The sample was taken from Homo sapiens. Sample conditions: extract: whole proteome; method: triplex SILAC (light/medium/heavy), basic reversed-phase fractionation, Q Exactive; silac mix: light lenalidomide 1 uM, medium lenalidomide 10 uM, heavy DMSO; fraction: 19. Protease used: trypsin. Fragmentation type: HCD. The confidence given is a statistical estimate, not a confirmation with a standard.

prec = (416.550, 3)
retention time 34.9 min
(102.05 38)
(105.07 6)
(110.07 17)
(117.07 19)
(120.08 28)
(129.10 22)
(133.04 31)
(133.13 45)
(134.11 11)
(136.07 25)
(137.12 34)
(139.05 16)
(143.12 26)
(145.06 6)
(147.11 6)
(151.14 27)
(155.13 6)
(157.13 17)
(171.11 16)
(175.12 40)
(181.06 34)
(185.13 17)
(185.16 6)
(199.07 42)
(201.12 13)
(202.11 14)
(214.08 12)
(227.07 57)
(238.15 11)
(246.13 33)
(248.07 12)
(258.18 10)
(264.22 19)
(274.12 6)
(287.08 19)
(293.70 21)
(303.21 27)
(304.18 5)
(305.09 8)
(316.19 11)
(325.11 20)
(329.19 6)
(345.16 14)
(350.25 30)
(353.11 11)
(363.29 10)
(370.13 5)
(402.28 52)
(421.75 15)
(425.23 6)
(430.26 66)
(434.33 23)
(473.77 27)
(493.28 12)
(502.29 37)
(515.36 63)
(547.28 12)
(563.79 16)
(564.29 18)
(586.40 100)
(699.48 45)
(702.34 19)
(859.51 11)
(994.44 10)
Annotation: y1 (175.12) | y2 (303.21) | y3 (402.28) | y4 (515.36) | y4++ (258.18) | y5 (586.40) | y5++ (293.70) | y6 (699.48) | y6++ (350.25) | y7 (859.51) | y7++ (430.26) | y8++ (473.77) | y8+++ (316.19) | y9++ (502.29) | y7-NH3++ (421.75) | y9-H2O++ (493.28) | b2-H2O (227.07) | a1 (102.05) | int. GS-CO (117.07) | int. GS (145.06) | int. LA-CO (157.13) | int. LA (185.13) | int. C[+57.0215]L-CO (246.13) | int. SC[+57.0215] (248.07) | int. C[+57.0215]L (274.12) | int. GSC[+57.0215]-H2O (287.08) | int. GSC[+57.0215] (305.09) | int. C[+57.0215]LA (345.16) | imm C(cam) (133.04)
Peptide: EDGSC[+57.0215]LALVKR
Estimated probability: 0.99
Mods: carbamidomethylation on C5
Elemental formula: C51H90N16O18S
Intensity explained: 59%
Order not fixed by the main ion series: E1-D2